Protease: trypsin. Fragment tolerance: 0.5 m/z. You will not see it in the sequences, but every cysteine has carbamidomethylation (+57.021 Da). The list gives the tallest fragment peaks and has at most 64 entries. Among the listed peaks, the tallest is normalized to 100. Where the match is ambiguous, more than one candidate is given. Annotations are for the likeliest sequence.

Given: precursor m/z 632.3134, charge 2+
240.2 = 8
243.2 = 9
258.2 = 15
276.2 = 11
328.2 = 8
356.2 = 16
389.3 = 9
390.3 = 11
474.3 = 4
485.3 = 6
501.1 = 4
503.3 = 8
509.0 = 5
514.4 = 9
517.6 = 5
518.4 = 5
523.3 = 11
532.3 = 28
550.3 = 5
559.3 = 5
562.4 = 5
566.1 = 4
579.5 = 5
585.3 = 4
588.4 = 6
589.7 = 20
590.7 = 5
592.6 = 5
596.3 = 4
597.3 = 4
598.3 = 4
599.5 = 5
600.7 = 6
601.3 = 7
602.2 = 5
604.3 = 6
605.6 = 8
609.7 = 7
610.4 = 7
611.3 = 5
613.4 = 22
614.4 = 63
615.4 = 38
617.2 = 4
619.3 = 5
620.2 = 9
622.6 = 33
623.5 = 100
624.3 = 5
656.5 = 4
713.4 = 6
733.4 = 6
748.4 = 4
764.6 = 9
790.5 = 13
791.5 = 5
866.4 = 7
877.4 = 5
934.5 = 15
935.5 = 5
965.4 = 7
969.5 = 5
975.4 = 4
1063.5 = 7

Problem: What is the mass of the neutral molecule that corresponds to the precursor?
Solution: M = (m/z − 1.00728) × 2 = 1262.612 Da.

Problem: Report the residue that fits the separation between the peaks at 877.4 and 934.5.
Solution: The two peaks differ by 57.1; this matches glycine (G), residue mass 57.0.

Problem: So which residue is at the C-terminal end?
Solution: Arginine, written R.

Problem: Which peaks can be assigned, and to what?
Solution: 276.2 (y(2) +TR); 390.3 (y(3) +N); 503.3 (y(4) +I); 733.4 (y(6) +TE); 790.5 (y(7) +G); 877.4 (y(8) +S); 934.5 (y(9) +G); 1063.5 (y(10) +E); 532.3 (y(10)²⁺); 474.3 (b(5)); 258.2 (y(2)-H2O); 485.3 (y(4)-H2O); 523.3 (y(10)-H2O²⁺); 604.3 (a(7)); 614.4 (y(5)-H2O or b(7)-H2O); 623.5 (prec-H2O²⁺); 791.5 (y(7)+i); 935.5 (y(9)+i)

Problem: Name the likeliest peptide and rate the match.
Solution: SIEGSGTEINTR
ID confidence: 99%

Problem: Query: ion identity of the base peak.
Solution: Assignment for m/z 623.5: prec-H2O²⁺, i.e. the whole peptide after loss of water.

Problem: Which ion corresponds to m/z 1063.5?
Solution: m/z: 1063.5 | Ion: y(10) | Description: the last 10 residues (EGSGTEINTR), charge 1+

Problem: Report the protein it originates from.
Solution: Dynamin (A0A8W8LHN7), residues 344 to 355; the same sequence is also encoded elsewhere (other genes: 3).

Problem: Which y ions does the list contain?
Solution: y2, y3, y4, y6, y7, y8, y9 and y10.